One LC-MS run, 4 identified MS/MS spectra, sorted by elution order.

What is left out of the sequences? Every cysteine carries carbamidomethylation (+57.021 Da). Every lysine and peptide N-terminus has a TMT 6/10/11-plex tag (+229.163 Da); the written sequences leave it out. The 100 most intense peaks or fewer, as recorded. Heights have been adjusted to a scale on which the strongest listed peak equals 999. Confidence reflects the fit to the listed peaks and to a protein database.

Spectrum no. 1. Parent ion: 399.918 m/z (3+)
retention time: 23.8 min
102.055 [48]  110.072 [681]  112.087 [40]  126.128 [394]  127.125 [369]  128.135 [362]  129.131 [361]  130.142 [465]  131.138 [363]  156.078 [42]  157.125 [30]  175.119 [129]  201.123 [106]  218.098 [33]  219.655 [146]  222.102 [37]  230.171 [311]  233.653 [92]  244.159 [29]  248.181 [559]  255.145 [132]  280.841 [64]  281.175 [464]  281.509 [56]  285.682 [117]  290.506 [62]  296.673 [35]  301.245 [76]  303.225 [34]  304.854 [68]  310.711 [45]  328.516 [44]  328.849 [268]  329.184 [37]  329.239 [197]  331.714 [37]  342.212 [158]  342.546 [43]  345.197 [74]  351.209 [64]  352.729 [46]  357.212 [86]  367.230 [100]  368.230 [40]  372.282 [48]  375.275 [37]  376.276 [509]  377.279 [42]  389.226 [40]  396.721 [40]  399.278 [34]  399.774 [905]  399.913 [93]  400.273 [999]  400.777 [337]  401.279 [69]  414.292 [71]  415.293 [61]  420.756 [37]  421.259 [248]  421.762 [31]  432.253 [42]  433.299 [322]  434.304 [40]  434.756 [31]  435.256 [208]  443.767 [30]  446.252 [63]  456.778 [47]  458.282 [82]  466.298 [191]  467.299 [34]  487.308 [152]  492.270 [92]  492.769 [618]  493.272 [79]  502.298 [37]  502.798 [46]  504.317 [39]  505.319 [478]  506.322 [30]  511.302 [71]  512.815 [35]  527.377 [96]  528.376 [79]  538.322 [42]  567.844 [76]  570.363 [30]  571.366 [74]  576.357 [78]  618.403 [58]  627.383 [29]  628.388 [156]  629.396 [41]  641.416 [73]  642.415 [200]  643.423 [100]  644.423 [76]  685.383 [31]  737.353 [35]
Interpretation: DLLGHGK
Assignment confidence: good
Formula: C48[13C]8H94N12[15N]2O14 | Intensity explained: 35% | Cleavages seen: 6 of 6 | Precursor neutral mass: 1196.732 Da
Peak assignments: 376.28 [y1] | 433.30 [y2] | 570.36 [y3] | 285.68 [y3²⁺] | 627.38 [y4] | 345.20 [b1] | 458.28 [b2] | 571.37 [b3] | 628.39 [b4] | 421.26 [int LLGH] | 110.07 [immonium H] | 230.17 [whole tag] | 126.13 [tag reporter] | 127.13 [tag reporter] | 128.14 [tag reporter] | 129.13 [tag reporter] | 130.14 [tag reporter] | 131.14 [tag reporter] | 377.28 [y1 13C] | 434.30 [y2 13C] | 629.40 [b4 13C]

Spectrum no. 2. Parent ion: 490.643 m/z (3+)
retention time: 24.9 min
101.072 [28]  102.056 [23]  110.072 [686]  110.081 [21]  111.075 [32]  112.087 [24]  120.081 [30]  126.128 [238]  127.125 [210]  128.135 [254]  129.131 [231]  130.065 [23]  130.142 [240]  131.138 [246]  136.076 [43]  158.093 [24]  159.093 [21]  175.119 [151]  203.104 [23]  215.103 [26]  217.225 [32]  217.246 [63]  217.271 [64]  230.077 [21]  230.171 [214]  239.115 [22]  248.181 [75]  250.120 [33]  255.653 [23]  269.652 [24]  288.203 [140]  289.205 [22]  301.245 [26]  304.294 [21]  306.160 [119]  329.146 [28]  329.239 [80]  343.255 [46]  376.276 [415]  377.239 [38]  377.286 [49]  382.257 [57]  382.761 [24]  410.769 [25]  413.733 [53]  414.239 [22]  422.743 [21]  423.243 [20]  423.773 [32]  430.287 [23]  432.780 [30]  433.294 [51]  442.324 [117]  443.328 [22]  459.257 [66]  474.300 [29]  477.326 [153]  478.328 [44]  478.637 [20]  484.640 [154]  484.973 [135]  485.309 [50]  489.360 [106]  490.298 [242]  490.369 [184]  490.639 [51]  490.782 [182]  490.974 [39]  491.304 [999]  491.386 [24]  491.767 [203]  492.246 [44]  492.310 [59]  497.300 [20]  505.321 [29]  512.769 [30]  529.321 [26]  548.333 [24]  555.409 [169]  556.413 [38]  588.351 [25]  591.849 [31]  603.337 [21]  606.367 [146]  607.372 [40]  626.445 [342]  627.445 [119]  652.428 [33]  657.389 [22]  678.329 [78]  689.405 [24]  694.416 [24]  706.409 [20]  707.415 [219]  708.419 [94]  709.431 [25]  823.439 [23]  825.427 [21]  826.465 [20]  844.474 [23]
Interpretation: VIIAHTETK
Assignment confidence: firm
Formula: C61[13C]8H118N14[15N]2O18 | Intensity explained: 57% | Cleavages seen: 8 of 8 | Precursor neutral mass: 1468.907 Da
Peak assignments: 376.28 [y1] | 477.33 [y2] | 606.37 [y3] | 707.42 [y4] | 844.47 [y5] | 422.74 [y5²⁺] | 329.24 [b1] | 442.32 [b2] | 555.41 [b3] | 626.45 [b4] | 382.26 [b5²⁺] | 432.78 [b6²⁺] | 497.30 [b7²⁺] | 588.35 [y3-H2O] | 689.41 [y4-H2O] | 826.47 [y5-H2O] | 413.73 [y5-H2O²⁺] | 423.77 [b6-H2O²⁺] | 301.25 [a1] | 484.64 [precursor-H2O³⁺] | 490.64 [precursor³⁺] | 239.12 [int HT] | 102.06 [immonium E] | 110.07 [immonium H] | 230.17 [whole tag] | 126.13 [tag reporter] | 127.13 [tag reporter] | 128.14 [tag reporter] | 129.13 [tag reporter] | 130.14 [tag reporter] | 131.14 [tag reporter] | 111.08 [immonium H 13C] | 382.76 [b5²⁺ 13C] | 414.24 [y5-H2O²⁺ 13C] | 423.24 [y5²⁺ 13C] | 443.33 [b2 13C] | 478.33 [y2 13C] | 484.97 [precursor-H2O³⁺ 13C] | 485.31 [precursor-H2O³⁺ 13C2] | 490.97 [precursor³⁺ 13C] | 556.41 [b3 13C] | 607.37 [y3 13C] | 627.45 [b4 13C] | 708.42 [y4 13C]

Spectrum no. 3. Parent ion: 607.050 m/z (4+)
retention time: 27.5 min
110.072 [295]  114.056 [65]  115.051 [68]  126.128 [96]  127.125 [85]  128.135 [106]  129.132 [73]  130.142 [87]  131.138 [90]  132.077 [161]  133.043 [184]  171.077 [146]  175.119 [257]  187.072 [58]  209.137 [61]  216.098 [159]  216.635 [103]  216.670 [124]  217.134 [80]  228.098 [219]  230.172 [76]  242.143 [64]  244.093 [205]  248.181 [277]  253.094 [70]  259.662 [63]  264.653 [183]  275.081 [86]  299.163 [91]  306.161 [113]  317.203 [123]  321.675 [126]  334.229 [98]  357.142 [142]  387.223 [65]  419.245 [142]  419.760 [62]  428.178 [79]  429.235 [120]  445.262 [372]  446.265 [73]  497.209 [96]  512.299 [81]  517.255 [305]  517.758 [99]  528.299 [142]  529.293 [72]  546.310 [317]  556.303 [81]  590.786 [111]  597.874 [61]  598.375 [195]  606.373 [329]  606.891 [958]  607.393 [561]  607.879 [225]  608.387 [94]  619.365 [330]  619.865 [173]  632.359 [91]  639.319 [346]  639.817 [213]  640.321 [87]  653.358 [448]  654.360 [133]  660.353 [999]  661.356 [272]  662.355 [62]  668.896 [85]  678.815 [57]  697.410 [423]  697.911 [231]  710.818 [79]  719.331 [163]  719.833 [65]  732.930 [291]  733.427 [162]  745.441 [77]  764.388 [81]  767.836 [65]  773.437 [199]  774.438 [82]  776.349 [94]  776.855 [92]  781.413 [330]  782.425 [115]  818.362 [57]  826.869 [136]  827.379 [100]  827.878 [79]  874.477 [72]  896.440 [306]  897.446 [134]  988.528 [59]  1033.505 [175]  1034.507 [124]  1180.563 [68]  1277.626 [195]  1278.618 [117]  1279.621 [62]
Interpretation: SQTNLTNCPFHDQPHLMR
Assignment confidence: firm
Formula: C100[13C]4H162N31[15N]O31S2 | Intensity explained: 55% | Cleavages seen: 17 of 17 | Protein match: Cystatin-C (Cst3, P14841) | Precursor neutral mass: 2424.171 Da
Peak assignments: 175.12 [y1] | 306.16 [y2] | 419.25 [y3] | 556.30 [y4] | 653.36 [y5] | 781.41 [y6] | 896.44 [y7] | 1033.51 [y8] | 517.26 [y8²⁺] | 1180.56 [y9] | 590.79 [y9²⁺] | 1277.63 [y10] | 639.32 [y10²⁺] | 719.33 [y11²⁺] | 776.35 [y12²⁺] | 826.87 [y13²⁺] | 317.20 [b1] | 445.26 [b2] | 546.31 [b3] | 660.35 [b4] | 773.44 [b5] | 874.48 [b6] | 988.53 [b7] | 764.39 [y6-NH3] | 710.82 [y11-NH3²⁺] | 767.84 [y12-NH3²⁺] | 818.36 [y13-NH3²⁺] | 528.30 [b3-H2O] | 632.36 [a4] | 745.44 [a5] | 216.10 [int TN] | 244.09 [int DQ] | 253.09 [int HD] | 275.08 [int NC] | 110.07 [immonium H] | 133.04 [immonium C(cam)] | 230.17 [whole tag] | 126.13 [tag reporter] | 127.13 [tag reporter] | 128.14 [tag reporter] | 129.13 [tag reporter] | 130.14 [tag reporter] | 131.14 [tag reporter] | 446.27 [b2 13C] | 517.76 [y8²⁺ 13C] | 639.82 [y10²⁺ 13C] | 640.32 [y10²⁺ 13C2] | 654.36 [y5 13C] | 661.36 [b4 13C] | 662.36 [b4 13C2] | 719.83 [y11²⁺ 13C] | 774.44 [b5 13C] | 776.86 [y12²⁺ 13C] | 897.45 [y7 13C] | 1034.51 [y8 13C]

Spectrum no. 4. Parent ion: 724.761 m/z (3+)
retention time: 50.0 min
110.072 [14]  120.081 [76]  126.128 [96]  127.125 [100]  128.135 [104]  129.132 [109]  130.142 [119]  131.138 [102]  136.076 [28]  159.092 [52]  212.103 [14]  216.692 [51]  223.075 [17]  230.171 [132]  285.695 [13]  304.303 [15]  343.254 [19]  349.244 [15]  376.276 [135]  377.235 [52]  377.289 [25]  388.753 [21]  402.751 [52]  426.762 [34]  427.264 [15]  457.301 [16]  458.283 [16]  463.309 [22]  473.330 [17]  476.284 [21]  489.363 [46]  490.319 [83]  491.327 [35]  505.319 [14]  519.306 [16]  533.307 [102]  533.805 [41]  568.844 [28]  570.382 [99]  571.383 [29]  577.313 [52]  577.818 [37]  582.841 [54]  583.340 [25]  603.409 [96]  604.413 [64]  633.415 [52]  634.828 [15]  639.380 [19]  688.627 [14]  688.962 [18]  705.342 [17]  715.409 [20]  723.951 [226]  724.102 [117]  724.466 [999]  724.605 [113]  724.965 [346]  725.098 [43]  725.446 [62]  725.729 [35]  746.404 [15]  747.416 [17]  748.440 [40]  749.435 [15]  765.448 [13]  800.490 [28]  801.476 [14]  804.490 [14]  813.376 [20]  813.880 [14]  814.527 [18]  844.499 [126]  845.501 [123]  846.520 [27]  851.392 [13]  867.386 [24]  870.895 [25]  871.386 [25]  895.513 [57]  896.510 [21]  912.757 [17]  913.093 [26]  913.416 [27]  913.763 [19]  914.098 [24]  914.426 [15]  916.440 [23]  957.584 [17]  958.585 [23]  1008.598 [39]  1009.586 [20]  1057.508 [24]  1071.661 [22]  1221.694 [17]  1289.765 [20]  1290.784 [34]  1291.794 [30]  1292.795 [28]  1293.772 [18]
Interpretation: GAVLPHFNVLFDGLSK
Assignment confidence: firm
Formula: C97[13C]8H164N22[15N]2O25 | Intensity explained: 31% | Cleavages seen: 11 of 15 | Protein match: Protein VAC14 homolog (Vac14, Q80W92) | Precursor neutral mass: 2171.261 Da
Peak assignments: 376.28 [y1] | 463.31 [y2] | 633.42 [y4] | 748.44 [y5] | 895.51 [y6] | 1008.60 [y7] | 1221.69 [y9] | 457.30 [b3] | 570.38 [b4] | 804.49 [b6] | 402.75 [b6²⁺] | 476.28 [b7²⁺] | 533.31 [b8²⁺] | 582.84 [b9²⁺] | 639.38 [b10²⁺] | 110.07 [immonium H] | 120.08 [immonium F] | 230.17 [whole tag] | 126.13 [tag reporter] | 127.13 [tag reporter] | 128.14 [tag reporter] | 129.13 [tag reporter] | 130.14 [tag reporter] | 131.14 [tag reporter] | 533.81 [b8²⁺ 13C] | 571.38 [b4 13C] | 583.34 [b9²⁺ 13C] | 896.51 [y6 13C]

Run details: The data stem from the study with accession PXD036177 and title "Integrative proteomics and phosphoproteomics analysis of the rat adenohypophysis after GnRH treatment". In terms of species, the sample is from Rattus norvegicus. For digestion, trypsin was used. Instrument: Q Exactive HF, HCD.